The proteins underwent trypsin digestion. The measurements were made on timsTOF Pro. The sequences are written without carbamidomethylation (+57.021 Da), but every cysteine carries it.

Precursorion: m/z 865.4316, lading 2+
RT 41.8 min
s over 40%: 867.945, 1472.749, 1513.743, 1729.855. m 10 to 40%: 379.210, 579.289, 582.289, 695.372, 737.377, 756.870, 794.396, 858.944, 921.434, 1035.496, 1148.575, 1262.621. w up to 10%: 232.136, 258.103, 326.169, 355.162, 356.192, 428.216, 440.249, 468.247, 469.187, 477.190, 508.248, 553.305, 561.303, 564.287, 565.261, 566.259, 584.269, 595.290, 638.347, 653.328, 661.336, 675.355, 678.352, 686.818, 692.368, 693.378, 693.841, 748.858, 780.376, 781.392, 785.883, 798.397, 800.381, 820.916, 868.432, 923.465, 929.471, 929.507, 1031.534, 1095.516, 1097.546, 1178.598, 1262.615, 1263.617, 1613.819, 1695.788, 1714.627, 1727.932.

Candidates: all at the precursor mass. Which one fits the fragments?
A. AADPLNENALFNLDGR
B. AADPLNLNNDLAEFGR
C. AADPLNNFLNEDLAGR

B, which is AADPLNLNNDLAEFGR. Matched b and y ions by option: 8 for A, 15 for B and 8 for C.

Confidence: 99%
What each peak is:
- 326.169: DPL internal
- 355.162: b4
- 379.210: y3
- 440.249: a5
- 468.247: b5
- 508.248: y4
- 564.287: b6-H2O
- 565.261: b6-NH3
- 579.289: y5
- 582.289: b6
- 675.355: y6-NH3
- 678.352: b7-NH3
- 692.368: y6
- 695.372: b7
- 785.883: y14-NH3(2+)
- 794.396: y14(2+)
- 820.916: y15-H2O(2+)
- 921.434: y8
- 923.465: b9
- 1035.496: y9
- 1148.575: y10
- 1262.615: y11
- 1263.617: y11+i
- 1472.749: y13
- 1729.855: p